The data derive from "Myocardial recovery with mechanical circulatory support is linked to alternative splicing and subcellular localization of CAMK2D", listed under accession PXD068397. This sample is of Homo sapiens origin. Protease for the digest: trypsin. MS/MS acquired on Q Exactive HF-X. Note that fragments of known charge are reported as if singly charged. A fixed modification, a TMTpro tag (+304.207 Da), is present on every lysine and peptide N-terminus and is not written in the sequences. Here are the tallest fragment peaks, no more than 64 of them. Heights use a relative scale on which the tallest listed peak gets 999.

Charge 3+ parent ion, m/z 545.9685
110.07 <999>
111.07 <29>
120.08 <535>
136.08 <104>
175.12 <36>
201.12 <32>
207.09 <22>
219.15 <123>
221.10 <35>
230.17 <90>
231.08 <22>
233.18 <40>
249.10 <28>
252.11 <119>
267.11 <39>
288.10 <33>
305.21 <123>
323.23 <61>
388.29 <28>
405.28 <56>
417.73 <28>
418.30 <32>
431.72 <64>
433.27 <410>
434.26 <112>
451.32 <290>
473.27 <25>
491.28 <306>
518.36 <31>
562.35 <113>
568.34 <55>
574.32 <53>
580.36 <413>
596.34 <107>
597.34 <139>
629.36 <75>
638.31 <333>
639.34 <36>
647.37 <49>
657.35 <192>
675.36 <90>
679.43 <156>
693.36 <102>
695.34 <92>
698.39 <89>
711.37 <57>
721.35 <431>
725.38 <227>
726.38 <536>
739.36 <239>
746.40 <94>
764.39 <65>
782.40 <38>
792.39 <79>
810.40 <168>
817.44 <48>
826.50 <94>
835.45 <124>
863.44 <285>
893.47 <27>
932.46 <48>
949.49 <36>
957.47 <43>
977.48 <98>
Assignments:
m/z 451.32: y1 +K
m/z 580.36: y2 +E
m/z 679.43: y3 +V
m/z 826.50: y4 +F
m/z 434.26: b1 +E
m/z 491.28: b2 +G
m/z 638.31: b3 +M[+15.9949]
m/z 739.36: b4 +T
m/z 810.40: b5 +A
m/z 957.47: b6 +F
m/z 562.35: y2-H2O
m/z 473.27: b2-H2O
m/z 574.32: b3-CH4SO
m/z 675.36: b4-CH4SO
m/z 721.35: b4-H2O
m/z 746.40: b5-CH4SO
m/z 792.39: b5-H2O
m/z 893.47: b6-CH4SO
m/z 711.37: a4
m/z 782.40: a5
m/z 120.08: immonium F
m/z 305.21: tag ion
Putative peptide: EGM[+15.9949]TAFVEK (prob. 99%)
Formula: C60[13C]14H120N12[15N]4O22S | Theoretical neutral mass: 1634.8835 Da | Mass error: +0.1 ppm | Share of listed intensity explained: 44% | Bonds covered: 8 of 8 | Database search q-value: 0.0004 | Species: Homo sapiens | Neutral mass: 1634.884 Da | Stretches of unproven order: none